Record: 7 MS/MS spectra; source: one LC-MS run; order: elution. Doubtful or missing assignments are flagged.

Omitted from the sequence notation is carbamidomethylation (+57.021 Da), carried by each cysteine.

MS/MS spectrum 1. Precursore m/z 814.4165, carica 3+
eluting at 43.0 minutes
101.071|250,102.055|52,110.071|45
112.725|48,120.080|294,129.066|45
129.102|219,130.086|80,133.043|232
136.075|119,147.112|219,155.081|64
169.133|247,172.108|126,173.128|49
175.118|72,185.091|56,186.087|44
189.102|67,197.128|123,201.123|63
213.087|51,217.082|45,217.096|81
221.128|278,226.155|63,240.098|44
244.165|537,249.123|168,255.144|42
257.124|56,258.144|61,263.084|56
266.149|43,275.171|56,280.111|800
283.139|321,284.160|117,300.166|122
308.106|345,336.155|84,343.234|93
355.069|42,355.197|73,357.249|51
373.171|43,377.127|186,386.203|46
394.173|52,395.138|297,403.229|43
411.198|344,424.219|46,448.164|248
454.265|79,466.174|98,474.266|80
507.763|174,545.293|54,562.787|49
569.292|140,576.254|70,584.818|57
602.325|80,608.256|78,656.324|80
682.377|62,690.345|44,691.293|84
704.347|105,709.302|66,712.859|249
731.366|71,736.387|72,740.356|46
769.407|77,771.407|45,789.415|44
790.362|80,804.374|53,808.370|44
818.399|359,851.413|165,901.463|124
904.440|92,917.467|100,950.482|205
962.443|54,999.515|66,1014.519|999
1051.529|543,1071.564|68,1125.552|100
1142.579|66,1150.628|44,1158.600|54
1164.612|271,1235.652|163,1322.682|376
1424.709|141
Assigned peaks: {"y1": 147.112, "y2": 275.171, "y3": 403.229, "y4": 474.266, "y5": 602.325, "y6": 731.366, "y7": 818.399, "y8": 917.467, "y9": 1014.519, "y9(2+)": 507.763, "y10": 1142.579, "y13": 1424.709, "y13(2+)": 712.859, "y14(2+)": 769.407, "b2": 249.123, "b3": 336.155, "b7": 690.345, "b8": 789.415, "b9": 904.440, "y1-H2O": 129.102, "y1-NH3": 130.086, "y2-NH3": 258.144, "y3-NH3": 386.203, "y10-NH3": 1125.552, "y10-H2O(2+)": 562.787, "y13-NH3(2+)": 704.347, "b8-H2O": 771.407, "b10-H2O": 999.515, "a2": 221.128, "SPV-H2O internal": 266.149, "PGQ internal": 283.139, "SPV internal": 284.160, "PVSA internal": 355.197, "SAVD internal": 373.171, "PGQQ internal": 411.198, "PVSAV internal": 454.265, "PVSAVD internal": 569.292, "imm Q": 101.071, "imm E": 102.055, "imm F": 120.080}
ID: TFSPVSAVDLPGQQPVSEQAQQK [0.99]
Elemental formula: C106H169N29O37 | Intensity explained: 44% | Residues whose order the peaks leave open: T1-F2, P4-A7, P11-Q13

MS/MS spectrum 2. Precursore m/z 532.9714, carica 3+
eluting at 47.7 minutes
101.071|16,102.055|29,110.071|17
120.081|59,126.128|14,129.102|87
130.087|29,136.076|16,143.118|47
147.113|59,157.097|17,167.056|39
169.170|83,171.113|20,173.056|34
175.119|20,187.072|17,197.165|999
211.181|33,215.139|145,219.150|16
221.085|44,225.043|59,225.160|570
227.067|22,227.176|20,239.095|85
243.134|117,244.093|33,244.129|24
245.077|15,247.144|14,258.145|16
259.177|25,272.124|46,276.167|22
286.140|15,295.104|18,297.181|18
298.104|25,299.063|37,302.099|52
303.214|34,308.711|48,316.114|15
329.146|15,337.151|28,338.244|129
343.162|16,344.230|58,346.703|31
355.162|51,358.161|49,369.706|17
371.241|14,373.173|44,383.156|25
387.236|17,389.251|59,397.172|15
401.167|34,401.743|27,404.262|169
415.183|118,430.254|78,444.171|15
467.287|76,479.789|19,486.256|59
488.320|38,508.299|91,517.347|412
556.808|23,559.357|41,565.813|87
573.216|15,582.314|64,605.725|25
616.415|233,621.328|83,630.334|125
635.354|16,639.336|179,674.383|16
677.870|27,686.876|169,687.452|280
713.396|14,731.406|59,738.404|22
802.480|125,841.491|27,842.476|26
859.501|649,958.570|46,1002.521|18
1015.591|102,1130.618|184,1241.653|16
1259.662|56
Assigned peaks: {"y1": 147.113, "y2": 303.214, "y3": 404.262, "y4": 517.347, "y4(2+)": 259.177, "y5": 616.415, "y5(2+)": 308.711, "y6": 687.452, "y6(2+)": 344.230, "y7": 802.480, "y7(2+)": 401.743, "y8": 859.501, "y8(2+)": 430.254, "y9": 958.570, "y9(2+)": 479.789, "y10": 1015.591, "y10(2+)": 508.299, "y11": 1130.618, "y11(2+)": 565.813, "y12": 1259.662, "y12(2+)": 630.334, "y13(2+)": 686.876, "b2": 225.160, "b3": 338.244, "b4": 467.287, "b5": 582.314, "b6": 639.336, "b7": 738.404, "y1-H2O": 129.102, "y1-NH3": 130.087, "y3-NH3": 387.236, "y8-H2O": 841.491, "y8-NH3": 842.476, "y11-H2O(2+)": 556.808, "y12-H2O": 1241.653, "y13-H2O(2+)": 677.870, "b6-H2O": 621.328, "a2": 197.165, "AV-CO internal": 143.118, "GV internal": 157.097, "AV internal": 171.113, "DG internal": 173.056, "DA internal": 187.072, "LT internal": 215.139, "ED-H2O internal": 227.067, "IE internal": 243.134, "GDA internal": 244.093, "ED internal": 245.077, "DGV internal": 272.124, "DAV internal": 286.140, "EDG internal": 302.099, "DGVG internal": 329.146, "VGDA internal": 343.162, "IED internal": 358.161, "LTR internal": 371.241, "EDGV internal": 401.167, "IEDG internal": 415.183, "imm E": 102.055}
ID: [+26.0157]-VVIEDGVGDAVLTRK [0.90]
Intensity explained: 83% | Residues whose order the peaks leave open: V1-V2

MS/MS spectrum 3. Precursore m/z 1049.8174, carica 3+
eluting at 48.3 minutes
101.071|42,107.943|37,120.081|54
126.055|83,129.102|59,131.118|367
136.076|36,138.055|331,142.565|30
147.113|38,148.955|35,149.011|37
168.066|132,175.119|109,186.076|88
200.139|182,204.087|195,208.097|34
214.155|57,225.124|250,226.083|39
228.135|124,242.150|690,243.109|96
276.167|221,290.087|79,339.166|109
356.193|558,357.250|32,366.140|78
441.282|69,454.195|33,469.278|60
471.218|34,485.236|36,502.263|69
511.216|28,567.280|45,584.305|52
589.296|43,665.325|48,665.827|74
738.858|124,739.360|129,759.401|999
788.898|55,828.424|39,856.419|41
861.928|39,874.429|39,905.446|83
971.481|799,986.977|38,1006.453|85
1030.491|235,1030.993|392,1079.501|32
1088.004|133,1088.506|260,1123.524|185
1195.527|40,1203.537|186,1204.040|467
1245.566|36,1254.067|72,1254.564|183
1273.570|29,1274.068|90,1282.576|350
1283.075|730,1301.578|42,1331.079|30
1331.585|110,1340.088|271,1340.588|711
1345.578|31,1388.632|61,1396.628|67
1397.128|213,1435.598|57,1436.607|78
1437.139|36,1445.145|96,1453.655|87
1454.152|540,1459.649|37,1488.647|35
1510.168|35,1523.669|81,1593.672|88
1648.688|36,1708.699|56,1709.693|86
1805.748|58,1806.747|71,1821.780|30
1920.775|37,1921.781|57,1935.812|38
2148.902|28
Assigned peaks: {"y1": 175.119, "y2": 276.167, "y4": 502.263, "y5": 589.296, "y7": 759.401, "y8": 874.429, "y9": 971.481, "y12(2+)": 665.325, "y13(2+)": 738.858, "y15(2+)": 861.928, "y16(2+)": 905.446, "y17(2+)": 986.977, "y18(2+)": 1030.491, "y19(2+)": 1088.004, "y20(2+)": 1123.524, "y21(2+)": 1203.537, "y22(2+)": 1254.067, "y23(2+)": 1282.576, "y24(2+)": 1340.088, "y25(2+)": 1396.628, "y26(2+)": 1453.655, "b2": 242.150, "b3": 356.193, "b4": 469.278, "b5": 584.305, "y4-NH3": 485.236, "y8-H2O": 856.419, "y19-NH3(2+)": 1079.501, "y23-H2O(2+)": 1273.570, "y23-NH3(2+)": 1274.068, "y24-H2O(2+)": 1331.079, "y24-NH3(2+)": 1331.585, "y26-NH3(2+)": 1445.145, "b2-NH3": 225.124, "b3-NH3": 339.166, "b5-NH3": 567.280, "a2": 214.155, "a4": 441.282, "NL-CO internal": 200.139, "NL internal": 228.135, "QN internal": 243.109, "QNLD internal": 471.218, "imm Q": 101.071, "imm F": 120.081, "imm Y": 136.076, "y12(2+) M+1": 665.827, "y13(2+) M+1": 739.360, "y18(2+) M+1": 1030.993, "y19(2+) M+1": 1088.506, "y21(2+) M+1": 1204.040, "y22(2+) M+1": 1254.564, "y23(2+) M+1": 1283.075, "y24(2+) M+1": 1340.588, "y25(2+) M+1": 1397.128}
ID: LQNLDGTCADSYSFVFSRDPN[+0.9840]GLSPETR [0.99]
Elemental formula: C134H203N37O49S | Intensity explained: 74% | Residues whose order the peaks leave open: L1-Q2, F14-V15, S17-D19, G22-L23, P25-E26

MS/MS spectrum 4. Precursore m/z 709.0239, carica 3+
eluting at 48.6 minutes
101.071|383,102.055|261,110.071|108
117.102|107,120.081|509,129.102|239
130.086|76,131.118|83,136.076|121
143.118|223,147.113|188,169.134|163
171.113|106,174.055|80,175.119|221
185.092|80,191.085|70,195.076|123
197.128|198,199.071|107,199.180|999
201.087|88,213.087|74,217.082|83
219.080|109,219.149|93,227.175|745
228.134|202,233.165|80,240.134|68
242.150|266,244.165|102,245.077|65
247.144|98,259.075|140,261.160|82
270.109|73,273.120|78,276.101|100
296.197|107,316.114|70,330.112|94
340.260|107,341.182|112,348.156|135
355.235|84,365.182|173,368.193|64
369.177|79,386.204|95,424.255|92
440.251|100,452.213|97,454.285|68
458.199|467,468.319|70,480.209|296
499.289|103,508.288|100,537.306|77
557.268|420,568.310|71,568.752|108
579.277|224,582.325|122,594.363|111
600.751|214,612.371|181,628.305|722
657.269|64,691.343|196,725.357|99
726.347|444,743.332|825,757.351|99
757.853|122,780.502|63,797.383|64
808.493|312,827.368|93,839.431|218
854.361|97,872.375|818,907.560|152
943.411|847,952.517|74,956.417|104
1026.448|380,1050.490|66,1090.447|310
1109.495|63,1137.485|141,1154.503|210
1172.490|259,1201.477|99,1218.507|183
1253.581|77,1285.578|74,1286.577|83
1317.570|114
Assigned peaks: {"y1": 175.119, "y4": 458.199, "y5": 557.268, "y6": 628.305, "y7": 743.332, "y8": 872.375, "y9": 943.411, "y10": 1090.447, "y11": 1218.507, "y12": 1317.570, "y14(2+)": 757.351, "b2": 227.175, "b3": 340.260, "b4": 468.319, "b6": 612.371, "b8": 808.493, "b9": 907.560, "y8-H2O": 854.361, "y10-CH4SO": 1026.448, "y11-CH4SO": 1154.503, "y11-NH3": 1201.477, "y11-H2O(2+)": 600.751, "y12-CH4SO": 1253.581, "y14-CH4SO(2+)": 725.357, "b6-H2O": 594.363, "a2": 199.180, "a8": 780.502, "AV-CO internal": 143.118, "PV-CO internal": 169.134, "AV internal": 171.113, "SP internal": 185.092, "M[+15.9949]A-CO internal": 191.085, "PV internal": 197.128, "AE internal": 201.087, "ED-CO internal": 217.082, "M[+15.9949]A internal": 219.080, "VQ internal": 228.134, "LQ internal": 242.150, "ED internal": 245.077, "QGS internal": 273.120, "QM[+15.9949] internal": 276.101, "PVV internal": 296.197, "AED internal": 316.114, "GSPV internal": 341.182, "ILQ internal": 355.235, "LQGS internal": 386.204, "PVVQ internal": 424.255, "imm Q": 101.071, "imm E": 102.055, "y14(2+) M+1": 757.853}
ID: IILQGSPVVQM[+15.9949]AEDAVD[-18.0106]GER [0.65]; else IILQGSPVVQM[+15.9949]AEDAVDGE[-18.0106]R [0.25]

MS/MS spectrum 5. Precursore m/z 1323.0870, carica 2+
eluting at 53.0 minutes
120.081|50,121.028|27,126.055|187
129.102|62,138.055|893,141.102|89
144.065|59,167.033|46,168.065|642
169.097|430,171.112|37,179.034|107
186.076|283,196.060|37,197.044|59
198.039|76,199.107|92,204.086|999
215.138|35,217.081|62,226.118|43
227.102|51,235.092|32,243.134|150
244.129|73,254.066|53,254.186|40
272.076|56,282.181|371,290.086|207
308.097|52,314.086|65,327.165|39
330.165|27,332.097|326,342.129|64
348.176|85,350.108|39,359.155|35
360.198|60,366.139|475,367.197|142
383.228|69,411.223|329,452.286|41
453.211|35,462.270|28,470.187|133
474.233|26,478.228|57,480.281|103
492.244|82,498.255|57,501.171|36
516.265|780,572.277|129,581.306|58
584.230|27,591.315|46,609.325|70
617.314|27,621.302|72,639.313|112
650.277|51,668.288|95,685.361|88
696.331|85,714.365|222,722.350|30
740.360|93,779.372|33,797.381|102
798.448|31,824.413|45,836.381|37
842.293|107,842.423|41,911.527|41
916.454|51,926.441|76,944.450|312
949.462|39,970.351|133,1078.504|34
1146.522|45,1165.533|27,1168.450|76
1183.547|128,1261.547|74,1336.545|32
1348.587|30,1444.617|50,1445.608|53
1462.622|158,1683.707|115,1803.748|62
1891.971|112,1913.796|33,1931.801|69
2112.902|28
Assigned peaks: {"y2": 235.092, "y3": 348.176, "y5": 516.265, "y6": 617.314, "y7": 714.365, "y8": 842.423, "y11": 1183.547, "b4": 492.244, "b5": 639.313, "b6": 740.360, "b7": 797.381, "b8": 944.450, "b9": 1146.522, "b10": 1261.547, "b11": 1348.587, "b12": 1462.622, "b15": 1803.748, "b16": 1931.801, "y2-H2O": 217.081, "y3-H2O": 330.165, "y5-H2O": 498.255, "y8-H2O": 824.413, "y11-H2O": 1165.533, "y15-H2O": 1683.707, "b4-H2O": 474.233, "b5-H2O": 621.302, "b6-H2O": 722.350, "b7-H2O": 779.372, "b8-H2O": 926.441, "b12-H2O": 1444.617, "b12-NH3": 1445.608, "b16-H2O": 1913.796, "a8": 916.454, "PAI internal": 282.181, "QPT internal": 327.165, "PED internal": 342.129, "PTPA internal": 367.197, "TPAI internal": 383.228, "PAIE internal": 411.223, "FTGF internal": 453.211, "PEDQ internal": 470.187, "PTPAI internal": 480.281, "PTPAIE internal": 609.325, "PEDQPT internal": 668.288, "imm F": 120.081}
ID: FTDKFTGFW[+15.9949]DSNPEDQPTPAIES [0.90]
Elemental formula: C119H165N27O42 | Intensity explained: 40% | Residues whose order the peaks leave open: F1-K4, P13-D15, P19-A20, E22-S23

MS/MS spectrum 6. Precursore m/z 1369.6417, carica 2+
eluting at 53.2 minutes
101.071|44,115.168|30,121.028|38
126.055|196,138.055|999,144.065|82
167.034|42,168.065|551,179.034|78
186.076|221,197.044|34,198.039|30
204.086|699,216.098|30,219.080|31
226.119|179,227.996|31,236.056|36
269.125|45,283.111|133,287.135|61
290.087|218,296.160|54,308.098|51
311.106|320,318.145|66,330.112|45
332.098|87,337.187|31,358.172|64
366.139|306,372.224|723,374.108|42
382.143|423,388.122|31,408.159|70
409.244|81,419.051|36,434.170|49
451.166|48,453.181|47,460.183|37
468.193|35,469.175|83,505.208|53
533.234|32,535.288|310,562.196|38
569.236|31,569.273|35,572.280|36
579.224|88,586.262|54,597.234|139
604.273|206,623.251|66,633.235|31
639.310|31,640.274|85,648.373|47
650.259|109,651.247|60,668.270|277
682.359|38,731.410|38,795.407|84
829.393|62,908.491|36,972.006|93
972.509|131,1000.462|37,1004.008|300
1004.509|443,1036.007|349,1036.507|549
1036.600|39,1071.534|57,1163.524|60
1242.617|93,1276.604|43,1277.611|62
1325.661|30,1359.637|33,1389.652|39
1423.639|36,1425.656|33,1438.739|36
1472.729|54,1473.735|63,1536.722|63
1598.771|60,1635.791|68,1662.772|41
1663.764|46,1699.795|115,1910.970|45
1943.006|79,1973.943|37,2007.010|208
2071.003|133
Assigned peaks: {"y3": 372.224, "y4": 535.288, "y5": 648.373, "y11": 1389.652, "y13": 1662.772, "y16": 1973.943, "y17": 2071.003, "y17(2+)": 1036.007, "y18(2+)": 1071.534, "b2": 311.106, "b3": 382.143, "b4": 469.175, "b5": 597.234, "b6": 668.270, "b3-CH4SO": 318.145, "b4-H2O": 451.166, "b5-CH4SO": 533.234, "b5-H2O": 579.224, "b6-CH4SO": 604.273, "b6-H2O": 650.259, "b6-NH3": 651.247, "a2": 283.111, "a5": 569.236, "a6": 640.274, "ASQ-H2O internal": 269.125, "ASQ internal": 287.135, "PPT internal": 296.160, "ASQA internal": 358.172, "PPTL internal": 409.244, "PPTLC internal": 569.273, "PPTLCL internal": 682.359, "imm Q": 101.071, "y17(2+) M+1": 1036.507, "y13 M+1": 1663.764}
ID: M[+15.9949]YASQAPPTLCLMGNYLM[+31.9898]IYPQK [0.45]; else M[+15.9949]YASQAPPTLCLM[+31.9898]GNYLMIYPQK [0.45]

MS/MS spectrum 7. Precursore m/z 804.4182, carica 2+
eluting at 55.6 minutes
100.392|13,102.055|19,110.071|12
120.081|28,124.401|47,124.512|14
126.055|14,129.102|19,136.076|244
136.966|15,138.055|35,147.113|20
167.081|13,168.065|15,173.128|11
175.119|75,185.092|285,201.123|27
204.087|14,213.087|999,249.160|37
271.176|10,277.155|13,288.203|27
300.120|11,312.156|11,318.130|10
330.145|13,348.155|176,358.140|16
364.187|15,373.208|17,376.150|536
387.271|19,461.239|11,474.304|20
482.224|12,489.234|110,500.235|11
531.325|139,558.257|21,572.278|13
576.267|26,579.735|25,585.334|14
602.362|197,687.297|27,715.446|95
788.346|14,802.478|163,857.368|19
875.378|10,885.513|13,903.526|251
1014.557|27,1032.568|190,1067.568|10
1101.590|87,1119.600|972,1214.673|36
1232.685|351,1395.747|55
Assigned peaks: {"y1": 175.119, "y2": 288.203, "y3": 387.271, "y4": 474.304, "y5": 531.325, "y6": 602.362, "y7": 715.446, "y8": 802.478, "y9": 903.526, "y10": 1032.568, "y11": 1119.600, "y12": 1232.685, "y13": 1395.747, "b2": 213.087, "b3": 376.150, "b4": 489.234, "b5": 576.267, "y2-NH3": 271.176, "y6-NH3": 585.334, "y9-H2O": 885.513, "y10-H2O": 1014.557, "y11-H2O": 1101.590, "y12-H2O": 1214.673, "b3-H2O": 358.140, "b5-H2O": 558.257, "b6-H2O": 687.297, "b7-H2O": 788.346, "b8-H2O": 875.378, "a2": 185.092, "a3": 348.155, "a4": 461.239, "IS-CO internal": 173.128, "IS internal": 201.123, "YI-CO internal": 249.160, "YI internal": 277.155, "SET-H2O internal": 300.120, "SET internal": 318.130, "YIS internal": 364.187, "TSIA internal": 373.208, "imm E": 102.055, "imm Y": 136.076}
ID: [+26.0157]-DAYISETSIAGSVLR [0.85]; else none of these [0.15]
Intensity explained: 93% | Residues whose order the peaks leave open: D1-A2

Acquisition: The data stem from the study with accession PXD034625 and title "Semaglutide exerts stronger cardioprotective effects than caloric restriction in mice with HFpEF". Species: Mus musculus. Aged female mice were fed a high-fat diet with angiotensin II infusion to model HFpEF, then treated with semaglutide, vehicle or pair feeding, and compared with chow controls. Left ventricle and plasma proteomes were measured. The protein sample was treated with trypsin for digestion. Tandem mass spectra were obtained by HCD.